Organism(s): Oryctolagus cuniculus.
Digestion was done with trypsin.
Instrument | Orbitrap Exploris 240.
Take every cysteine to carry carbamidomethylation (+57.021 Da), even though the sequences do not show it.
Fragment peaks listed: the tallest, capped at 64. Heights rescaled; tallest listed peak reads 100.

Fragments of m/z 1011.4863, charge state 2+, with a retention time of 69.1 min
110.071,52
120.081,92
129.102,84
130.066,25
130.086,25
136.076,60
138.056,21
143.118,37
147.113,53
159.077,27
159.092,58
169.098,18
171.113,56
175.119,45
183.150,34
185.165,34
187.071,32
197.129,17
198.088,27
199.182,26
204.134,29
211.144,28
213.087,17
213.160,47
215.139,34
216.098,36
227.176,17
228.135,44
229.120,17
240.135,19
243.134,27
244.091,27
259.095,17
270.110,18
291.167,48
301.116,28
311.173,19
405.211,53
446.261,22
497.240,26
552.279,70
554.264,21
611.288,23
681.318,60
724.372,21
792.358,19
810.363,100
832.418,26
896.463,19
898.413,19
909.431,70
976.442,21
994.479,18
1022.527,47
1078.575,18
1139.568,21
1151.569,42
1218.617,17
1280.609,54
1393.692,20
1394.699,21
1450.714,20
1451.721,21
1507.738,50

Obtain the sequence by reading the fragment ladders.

In neutral form, the 2+ precursor at m/z 1011.4863 has a mass of 2020.958 Da.

y series, C-terminal residue first, counted from water plus a proton (19.018):
y1 147.113: +128.095 = K
y2 204.134: +57.021 = G
y3 291.167: +87.033 = S
y4 405.211: +114.044 = N
y5 552.279: +147.068 = F
y6 681.318: +129.039 = E
y7 810.363: +129.045 = E
y8 909.431: +99.068 = V
y9 1022.527: +113.096 = L/I
y10 1151.569: +129.042 = E
y11 1280.609: +129.040 = E
y12 1393.692: +113.083 = L/I
y13 1450.714: +57.022 = G
y14 1507.738: +57.024 = G
The last y ion falls 514.23 short of MH+, which corresponds to unidentified residues

Beginning at a proton (1.007), read the b ions from the N-terminus:
b2 171.113: +170.106 = a gap (could be A + V, or G + L/I, in either order)
b3 228.135: +57.022 = G

Across the two ladders, b 228.135 to the complement of y 1507.738: 287.10 = unidentified residues

These steps get as far as [gap 170.106]G[gap 287.10]GGLEELVEEFNSGK, leaving the gaps open. Any L could be I.

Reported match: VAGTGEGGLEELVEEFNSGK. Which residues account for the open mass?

170.106 = VA (calculated 170.106)
287.10 = TGE (calculated 287.112)
Total: 2020.959 Da calculated, 2020.958 Da from the precursor.

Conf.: almost certain, 99%
Interpreted peaks:
120.08: F immonium
129.10: y1-H2O
130.09: y1-NH3
143.12: a2
147.11: y1
159.08: int GT
171.11: b2
185.17: int LV-CO
187.07: int GE
198.09: int GTG-H2O
204.13: y2
213.16: int LV
215.14: int LE-CO
216.10: int GTG
228.14: b3
229.12: int VE
243.13: int LE
244.09: int GEG
259.10: int EE
291.17: y3
301.12: int GEGG
311.17: b4-H2O
405.21: y4
497.24: b6-H2O
552.28: y5
554.26: b7-H2O
611.29: b8-H2O
681.32: y6
724.37: b9-H2O
792.36: y7-H2O
810.36: y7
909.43: y8
1022.53: y9
1151.57: y10
1280.61: y11
1393.69: y12
1394.70: y12 M+1
1450.71: y13
1451.72: y13 M+1
1507.74: y14